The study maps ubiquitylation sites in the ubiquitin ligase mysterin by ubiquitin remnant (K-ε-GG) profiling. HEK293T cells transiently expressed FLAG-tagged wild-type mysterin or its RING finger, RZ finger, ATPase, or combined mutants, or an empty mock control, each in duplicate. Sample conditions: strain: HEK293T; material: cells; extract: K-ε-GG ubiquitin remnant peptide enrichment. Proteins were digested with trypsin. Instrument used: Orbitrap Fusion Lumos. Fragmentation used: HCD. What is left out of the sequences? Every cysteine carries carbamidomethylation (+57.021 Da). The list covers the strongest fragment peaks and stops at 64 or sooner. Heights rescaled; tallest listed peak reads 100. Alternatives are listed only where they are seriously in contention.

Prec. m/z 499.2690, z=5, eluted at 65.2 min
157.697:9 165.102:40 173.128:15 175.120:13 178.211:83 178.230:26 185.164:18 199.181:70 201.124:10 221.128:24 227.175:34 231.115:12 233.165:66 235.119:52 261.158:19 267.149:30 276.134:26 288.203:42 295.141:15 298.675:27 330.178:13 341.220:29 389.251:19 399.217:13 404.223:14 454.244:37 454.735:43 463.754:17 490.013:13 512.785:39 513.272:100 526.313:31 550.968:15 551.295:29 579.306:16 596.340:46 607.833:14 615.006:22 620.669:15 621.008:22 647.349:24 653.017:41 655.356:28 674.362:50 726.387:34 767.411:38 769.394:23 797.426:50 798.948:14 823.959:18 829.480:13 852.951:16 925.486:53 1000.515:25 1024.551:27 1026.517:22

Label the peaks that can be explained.
y1 +R 175.120
y2 +L 288.203
y3 +T 389.251
y4 +H 526.313
y5 +E 655.356
y6 +A 726.387
y7 +A 797.426
y7++ 399.217
y8 +Q 925.486
y9 +V 1024.551
y9++ 512.785
y16+++ 620.669
y17+++ +P 653.017
b2 +LF 261.158
b9 1026.517
y8-H2O++ 454.244
y8-NH3++ 454.735
y15-H2O++ 852.951
a2 233.165
y16+++ iso1 621.008

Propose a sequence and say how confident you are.
- LFFQPHQAGLSK(gg)VQAAEHTLR - secure